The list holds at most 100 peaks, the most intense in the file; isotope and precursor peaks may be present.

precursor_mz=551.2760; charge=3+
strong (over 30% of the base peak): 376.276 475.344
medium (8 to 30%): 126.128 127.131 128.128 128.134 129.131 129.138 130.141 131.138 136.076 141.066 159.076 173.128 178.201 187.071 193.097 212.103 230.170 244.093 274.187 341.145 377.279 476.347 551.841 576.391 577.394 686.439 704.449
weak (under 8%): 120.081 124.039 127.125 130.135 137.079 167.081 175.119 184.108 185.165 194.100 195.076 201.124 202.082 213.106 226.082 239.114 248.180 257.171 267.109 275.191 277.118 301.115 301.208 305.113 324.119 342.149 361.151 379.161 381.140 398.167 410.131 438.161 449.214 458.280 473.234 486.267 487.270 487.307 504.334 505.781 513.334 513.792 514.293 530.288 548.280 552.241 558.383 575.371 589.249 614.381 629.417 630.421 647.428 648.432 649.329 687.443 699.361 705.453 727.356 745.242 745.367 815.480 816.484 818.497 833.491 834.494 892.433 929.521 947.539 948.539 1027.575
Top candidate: GEGYSNPNEGATVK[+229.1629] (near certain, 99%)
PTMs: a TMT 6/10/11-plex tag on K14 | Precursor mass error: +0.6 ppm | Explained intensity: 72% | Backbone bonds with an ion: 9 of 13 | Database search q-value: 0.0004 | Measured neutral mass: 1650.806 Da | Residues the ladder does not order: G1-E2, Y4-P7
Matched peaks:
| m/z | ion |
|---|---|
| 126.128 | reporter |
| 127.125 | reporter |
| 127.131 | reporter |
| 128.128 | reporter |
| 128.134 | reporter |
| 129.131 | reporter |
| 129.138 | reporter |
| 130.135 | reporter |
| 130.141 | reporter |
| 131.138 | reporter |
| 136.076 | imm. Y |
| 137.079 | imm. Y M+1 |
| 159.076 | a2 |
| 173.128 | int TV-CO |
| 184.108 | int NP-CO |
| 187.071 | b2 |
| 201.124 | int TV |
| 202.082 | int SN |
| 212.103 | int NP |
| 213.106 | int NP M+1 |
| 226.082 | b3-H2O |
| 230.170 | whole tag |
| 244.093 | b3 |
| 301.115 | int NEG |
| 341.145 | int PNE |
| 342.149 | int PNE M+1 |
| 376.276 | y1 |
| 377.279 | y1 M+1 |
| 398.167 | int PNEG |
| 475.344 | y2 |
| 476.347 | y2 M+1 |
| 513.792 | y8-H2O^2 |
| 514.293 | y8-H2O^2 M+1 |
| 558.383 | y3-H2O |
| 576.391 | y3 |
| 577.394 | y3 M+1 |
| 629.417 | y4-H2O |
| 630.421 | y4-H2O M+1 |
| 647.428 | y4 |
| 648.432 | y4 M+1 |
| 686.439 | y5-H2O |
| 687.443 | y5-H2O M+1 |
| 704.449 | y5 |
| 705.453 | y5 M+1 |
| 815.480 | y6-H2O |
| 833.491 | y6 |
| 929.521 | y7-H2O |
| 947.539 | y7 |
| 948.539 | y7 M+1 |

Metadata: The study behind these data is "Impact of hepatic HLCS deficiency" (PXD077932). The biological source of the sample is Mus musculus. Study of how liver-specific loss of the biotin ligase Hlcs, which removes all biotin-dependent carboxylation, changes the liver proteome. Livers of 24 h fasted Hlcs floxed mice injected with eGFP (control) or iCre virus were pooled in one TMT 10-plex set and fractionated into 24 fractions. The sample: run type: fraction series; material: liver; genotype: Hlcs floxed; time: 24 h fasted; tmt mix: eGFP-injected control and iCre-injected Hlcs liver knockout; fraction: 14. Peptides were generated by digestion with trypsin. The measurements used Orbitrap Fusion Lumos as the mass spectrometer and HCD for fragmentation.